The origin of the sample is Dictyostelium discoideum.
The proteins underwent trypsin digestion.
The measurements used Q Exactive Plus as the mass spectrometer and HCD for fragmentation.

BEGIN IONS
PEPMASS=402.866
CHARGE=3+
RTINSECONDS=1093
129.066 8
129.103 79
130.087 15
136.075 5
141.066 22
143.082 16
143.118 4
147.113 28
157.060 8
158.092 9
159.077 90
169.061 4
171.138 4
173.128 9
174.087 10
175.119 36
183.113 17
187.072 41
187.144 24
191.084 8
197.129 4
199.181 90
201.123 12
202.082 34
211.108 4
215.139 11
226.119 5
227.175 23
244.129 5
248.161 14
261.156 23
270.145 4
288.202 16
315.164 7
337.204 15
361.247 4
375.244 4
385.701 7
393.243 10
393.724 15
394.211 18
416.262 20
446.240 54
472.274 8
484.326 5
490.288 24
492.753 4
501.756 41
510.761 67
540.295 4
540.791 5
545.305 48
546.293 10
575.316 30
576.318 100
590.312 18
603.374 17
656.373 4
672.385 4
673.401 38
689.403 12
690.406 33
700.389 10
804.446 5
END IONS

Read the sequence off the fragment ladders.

Converting the precursor at m/z 402.866 (3+) to neutral mass gives 1205.576 Da.

y ladder as read from the C-terminus, with water plus a proton (19.018) as the base:
y1 175.119: +156.101 = R
y2 288.202: +113.083 = L/I
y3 416.262: +128.060 = Q
y4 545.305: +129.043 = E
y5 673.401: +128.096 = K
y6 804.446: +131.045 = M
Last y ion to whole peptide (MH+): 402.14 = unidentified residues

Reading, N- to C-terminus: (402.14 Da)MKEQLR (unresolved stretches are given as masses). Read L as L or I.

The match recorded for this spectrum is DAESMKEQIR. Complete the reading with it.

DAES weighs 402.139, for the gap of 402.14.
Total: 1205.571 Da calculated, 1205.576 Da from the precursor.

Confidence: 99%
Peak labels: 158.092 y1-NH3+ | 159.077 a2+ | 169.061 b2-H2O+ | 175.119 y1+ | 187.072 b2+ | 288.202 y2+ | 337.204 y5++ | 394.211 y6-NH3++ | 416.262 y3+ | 446.240 y7++ | 501.756 y8-H2O++ | 510.761 y8++ | 545.305 y4+ | 656.373 y5-NH3+ | 673.401 y5+ | 804.446 y6+